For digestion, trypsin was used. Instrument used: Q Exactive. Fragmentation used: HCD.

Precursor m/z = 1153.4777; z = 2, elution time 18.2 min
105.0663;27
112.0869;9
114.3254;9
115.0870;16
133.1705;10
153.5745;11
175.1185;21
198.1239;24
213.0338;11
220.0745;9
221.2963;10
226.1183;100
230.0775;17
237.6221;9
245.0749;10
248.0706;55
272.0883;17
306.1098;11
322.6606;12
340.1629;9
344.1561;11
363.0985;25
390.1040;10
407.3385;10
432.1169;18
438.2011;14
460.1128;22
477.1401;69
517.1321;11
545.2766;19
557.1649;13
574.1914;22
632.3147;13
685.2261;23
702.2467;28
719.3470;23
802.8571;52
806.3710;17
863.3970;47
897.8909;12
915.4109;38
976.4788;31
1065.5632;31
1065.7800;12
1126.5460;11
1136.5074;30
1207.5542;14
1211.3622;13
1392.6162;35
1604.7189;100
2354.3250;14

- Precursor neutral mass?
  (m/z − 1.00728) × 2 = 2304.941 Da.

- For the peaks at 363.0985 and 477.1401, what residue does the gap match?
  Taking the difference yields 114.0416, in agreement with asparagine (N), residue mass 114.0429.

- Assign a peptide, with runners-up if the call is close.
  SC(cam)DNPQPDGGAAC(cam)LGSSSQNQR, 0.99

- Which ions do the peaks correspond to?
  112.09 (R-NH3 immonium), 175.12 (y1), 198.12 (int(PQ-CO)), 220.07 (a2), 226.12 (int(PQ)), 230.08 (int(DN)), 248.07 (b2), 340.16 (int(NPQ)), 363.10 (b3), 390.10 (int(C(cam)DN)), 438.20 (int(PQPD)), 460.11 (b4-NH3), 477.14 (b4), 545.28 (y4), 557.16 (b5-NH3), 574.19 (b5), 632.31 (y5), 685.23 (b6-NH3), 702.25 (b6), 719.35 (y6), 802.86 (y16++), 806.37 (y7), 863.40 (y8), 915.41 (y18++), 976.48 (y9), 1136.51 (y10), 1207.55 (y11), 1392.62 (y14), 1604.72 (y16)